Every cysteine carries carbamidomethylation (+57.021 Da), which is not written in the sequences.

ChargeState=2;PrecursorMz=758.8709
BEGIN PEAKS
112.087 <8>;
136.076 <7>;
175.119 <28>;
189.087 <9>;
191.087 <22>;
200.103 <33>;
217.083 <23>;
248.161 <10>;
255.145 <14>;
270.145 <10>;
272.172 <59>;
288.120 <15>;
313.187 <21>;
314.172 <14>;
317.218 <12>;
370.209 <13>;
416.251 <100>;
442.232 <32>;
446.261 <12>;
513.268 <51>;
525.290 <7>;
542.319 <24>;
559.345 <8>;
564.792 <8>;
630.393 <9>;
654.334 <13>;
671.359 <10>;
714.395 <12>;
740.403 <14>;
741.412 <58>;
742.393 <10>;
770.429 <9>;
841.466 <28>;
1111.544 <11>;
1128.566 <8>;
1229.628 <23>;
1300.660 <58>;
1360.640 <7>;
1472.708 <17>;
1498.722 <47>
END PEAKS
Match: SEATGTEAVEGGRPR
Certainty: 99%
Modified residues: none
Chemical formula: C60H101N21O25
Precursor error: -0.3 ppm
Bonds covered: 9 of 14
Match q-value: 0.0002
Source protein: DNA polymerase I (polA2, A0ABY3Z8J2)
Protein positions: 9-23
Interpreted peaks: y1 (175.119) | y2 (272.172) | y5 (542.319) | y6 (671.359) | y7 (770.429) | y8 (841.466) | y11++ (564.792) | y12 (1229.628) | y13 (1300.660) | b2 (217.083) | b3 (288.120) | y2-NH3 (255.145) | y5-NH3 (525.290) | y6-NH3 (654.334) | y11-NH3 (1111.544) | a2 (189.087) | immonium R-NH3 (112.087)

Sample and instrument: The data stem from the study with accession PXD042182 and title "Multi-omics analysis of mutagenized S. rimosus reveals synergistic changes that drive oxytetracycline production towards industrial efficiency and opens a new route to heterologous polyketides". The biological material was derived from Streptomyces rimosus subsp. rimosus. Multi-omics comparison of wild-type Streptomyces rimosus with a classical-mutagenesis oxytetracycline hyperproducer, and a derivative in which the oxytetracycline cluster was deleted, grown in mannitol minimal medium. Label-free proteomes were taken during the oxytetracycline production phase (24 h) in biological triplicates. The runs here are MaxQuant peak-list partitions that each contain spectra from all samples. Sample conditions: material: cells. Protease: trypsin. Run on Q Exactive HF. The software merged each recognised isotope cluster into one peak at charge 1.